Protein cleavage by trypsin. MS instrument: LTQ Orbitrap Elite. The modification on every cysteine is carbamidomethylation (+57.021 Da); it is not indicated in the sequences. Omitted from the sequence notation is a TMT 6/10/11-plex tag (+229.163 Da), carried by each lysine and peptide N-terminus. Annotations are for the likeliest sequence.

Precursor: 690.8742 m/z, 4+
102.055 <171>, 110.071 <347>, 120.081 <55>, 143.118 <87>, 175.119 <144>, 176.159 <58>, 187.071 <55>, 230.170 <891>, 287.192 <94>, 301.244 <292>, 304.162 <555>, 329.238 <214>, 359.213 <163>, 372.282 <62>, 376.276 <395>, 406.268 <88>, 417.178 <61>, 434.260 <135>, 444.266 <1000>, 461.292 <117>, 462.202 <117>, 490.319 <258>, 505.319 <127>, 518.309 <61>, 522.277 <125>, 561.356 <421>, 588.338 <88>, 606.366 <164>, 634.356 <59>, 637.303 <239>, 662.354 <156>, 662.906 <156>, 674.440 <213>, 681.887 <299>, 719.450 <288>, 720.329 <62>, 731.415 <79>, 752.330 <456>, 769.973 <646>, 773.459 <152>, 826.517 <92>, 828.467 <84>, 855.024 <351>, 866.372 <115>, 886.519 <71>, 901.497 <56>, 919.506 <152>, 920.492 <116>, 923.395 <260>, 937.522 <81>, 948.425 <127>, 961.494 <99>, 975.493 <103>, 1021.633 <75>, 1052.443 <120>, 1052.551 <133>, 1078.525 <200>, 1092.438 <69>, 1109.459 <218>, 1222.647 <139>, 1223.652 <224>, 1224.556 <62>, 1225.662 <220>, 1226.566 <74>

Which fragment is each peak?
376.276 y1 | 490.319 y2 | 561.356 y3 | 674.440 y4 | 1021.633 y7 | 662.906 y9^2+ | 719.450 y10^2+ | 769.973 y11^2+ | 826.517 y12^2+ | 855.024 y13^2+ | 359.213 b1 | 522.277 b2 | 637.303 b3 | 752.330 b4 | 866.372 b5 | 923.395 b6 | 1052.443 b7 | 1109.459 b8 | 975.493 b15^2+ | 1092.438 b8-NH3 | 187.071 internal-GE | 518.309 internal-TIFR | 102.055 immonium E | 110.071 immonium H | 120.081 immonium F | 230.170 cleaved tag

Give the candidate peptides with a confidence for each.
1. EYDDNGEGITIFRPLHLANK - almost certain

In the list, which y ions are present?
y1, y2, y3, y4, y7, y9, y10, y11, y12 and y13.

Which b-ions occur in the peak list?
b1, b2, b3, b4, b5, b6, b7, b8 and b15.

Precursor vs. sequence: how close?
Compared with the calculated m/z (690.8735), the error amounts to +1.0 ppm.